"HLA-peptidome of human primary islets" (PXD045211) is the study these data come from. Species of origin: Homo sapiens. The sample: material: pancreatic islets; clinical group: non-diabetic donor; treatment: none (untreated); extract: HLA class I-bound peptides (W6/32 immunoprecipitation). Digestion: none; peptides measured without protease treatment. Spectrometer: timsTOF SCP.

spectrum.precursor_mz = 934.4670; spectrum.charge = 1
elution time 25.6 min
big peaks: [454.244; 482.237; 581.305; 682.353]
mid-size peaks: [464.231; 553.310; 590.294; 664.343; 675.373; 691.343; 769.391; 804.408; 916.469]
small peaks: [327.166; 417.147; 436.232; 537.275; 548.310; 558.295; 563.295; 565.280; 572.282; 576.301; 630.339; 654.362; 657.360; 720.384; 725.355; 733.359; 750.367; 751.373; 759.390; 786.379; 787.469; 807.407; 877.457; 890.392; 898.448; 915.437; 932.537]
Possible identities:
  GSVTHVTSF [0.99]
Monoisotopic mass: 933.4556 Da; Share of listed intensity explained: 76%; Cleavages seen: 6 of 8; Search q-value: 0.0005; Precursor neutral mass: 933.460 Da
Assignments: b6 (581.31); b5 (482.24); b7 (682.35); a5 (454.24); y5 (590.29); a6 (553.31); b5-H2O (464.23); b8 (769.39); y6 (691.34); b7-H2O (664.34); b8-H2O (751.37); b6-H2O (563.30); y5-H2O (572.28); b4-H2O (327.17); a7 (654.36)